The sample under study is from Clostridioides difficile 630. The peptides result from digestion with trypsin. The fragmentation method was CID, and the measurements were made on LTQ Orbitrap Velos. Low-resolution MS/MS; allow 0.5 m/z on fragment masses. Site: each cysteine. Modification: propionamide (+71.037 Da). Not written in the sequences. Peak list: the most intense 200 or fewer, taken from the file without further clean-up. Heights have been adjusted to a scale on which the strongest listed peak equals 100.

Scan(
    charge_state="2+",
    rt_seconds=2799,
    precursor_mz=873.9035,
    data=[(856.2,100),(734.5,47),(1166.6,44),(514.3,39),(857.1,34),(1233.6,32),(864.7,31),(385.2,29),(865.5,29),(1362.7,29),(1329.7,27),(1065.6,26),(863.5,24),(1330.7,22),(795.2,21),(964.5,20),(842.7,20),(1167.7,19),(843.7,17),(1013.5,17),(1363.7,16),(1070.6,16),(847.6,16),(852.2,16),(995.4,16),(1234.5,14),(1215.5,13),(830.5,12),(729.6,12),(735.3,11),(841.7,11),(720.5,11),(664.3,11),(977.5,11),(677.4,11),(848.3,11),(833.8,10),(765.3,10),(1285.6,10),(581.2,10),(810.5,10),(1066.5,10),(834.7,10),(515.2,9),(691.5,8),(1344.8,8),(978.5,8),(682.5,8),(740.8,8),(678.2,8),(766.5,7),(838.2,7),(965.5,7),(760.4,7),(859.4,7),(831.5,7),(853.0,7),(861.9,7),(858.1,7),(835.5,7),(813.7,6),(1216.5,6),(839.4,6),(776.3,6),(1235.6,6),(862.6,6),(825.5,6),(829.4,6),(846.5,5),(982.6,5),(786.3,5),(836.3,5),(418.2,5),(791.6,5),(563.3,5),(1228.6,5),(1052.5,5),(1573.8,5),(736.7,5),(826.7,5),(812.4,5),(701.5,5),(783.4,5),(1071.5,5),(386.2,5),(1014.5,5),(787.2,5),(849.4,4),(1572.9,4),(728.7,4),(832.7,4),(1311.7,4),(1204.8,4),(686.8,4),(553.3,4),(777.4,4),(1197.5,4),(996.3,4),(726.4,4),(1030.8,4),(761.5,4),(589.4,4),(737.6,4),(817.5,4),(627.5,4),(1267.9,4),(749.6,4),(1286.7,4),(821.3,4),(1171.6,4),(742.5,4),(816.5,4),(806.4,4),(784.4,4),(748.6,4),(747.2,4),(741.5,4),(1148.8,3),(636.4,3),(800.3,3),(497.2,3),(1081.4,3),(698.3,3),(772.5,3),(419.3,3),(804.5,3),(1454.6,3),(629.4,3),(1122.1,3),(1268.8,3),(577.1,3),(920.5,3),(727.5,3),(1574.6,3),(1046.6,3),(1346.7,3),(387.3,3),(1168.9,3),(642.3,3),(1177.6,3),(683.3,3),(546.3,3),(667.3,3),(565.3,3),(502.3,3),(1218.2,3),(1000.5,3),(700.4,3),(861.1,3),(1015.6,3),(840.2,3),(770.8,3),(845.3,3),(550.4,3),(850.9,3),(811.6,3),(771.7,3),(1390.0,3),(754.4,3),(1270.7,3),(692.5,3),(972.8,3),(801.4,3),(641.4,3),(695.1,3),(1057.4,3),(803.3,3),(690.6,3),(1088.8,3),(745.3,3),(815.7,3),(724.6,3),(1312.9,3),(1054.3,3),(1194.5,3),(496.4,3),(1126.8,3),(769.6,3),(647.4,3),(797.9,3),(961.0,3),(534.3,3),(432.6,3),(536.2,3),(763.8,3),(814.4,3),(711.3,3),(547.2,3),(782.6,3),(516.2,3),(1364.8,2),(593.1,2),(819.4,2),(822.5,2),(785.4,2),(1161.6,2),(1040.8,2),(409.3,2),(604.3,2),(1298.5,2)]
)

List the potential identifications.
SAMQYTTTEGYEPLR (confidence 0.99)

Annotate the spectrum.
mz,ion
385.2,y3+
514.3,y4+
677.4,y5+
734.5,y6+
863.5,y7+
964.5,y8+
1065.6,y9+
1166.6,y10+
1329.7,y11+
729.6,y12++
795.2,y13++
830.5,y14++
418.2,b4+
581.2,b5+
783.4,b7+
1013.5,b9+
1070.6,b10+
1233.6,b11+
1362.7,b12+
496.4,y4-H2O+
846.5,y7-NH3+
1311.7,y11-H2O+
563.3,b5-H2O+
664.3,b6-H2O+
765.3,b7-H2O+
995.4,b9-H2O+
1052.5,b10-H2O+
1215.5,b11-H2O+
553.3,a5+
864.7,prec-H2O++
386.2,y3+ iso1
515.2,y4+ iso1
735.3,y6+ iso1
965.5,y8+ iso1
996.3,b9-H2O+ iso1
1014.5,b9+ iso1
1066.5,y9+ iso1
1071.5,b10+ iso1
1167.7,y10+ iso1
1234.5,b11+ iso1
1330.7,y11+ iso1
1363.7,b12+ iso1

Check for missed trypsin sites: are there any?
No, none.

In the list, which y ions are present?
y3, y4, y5, y6, y7, y8, y9, y10, y11, y12, y13 and y14.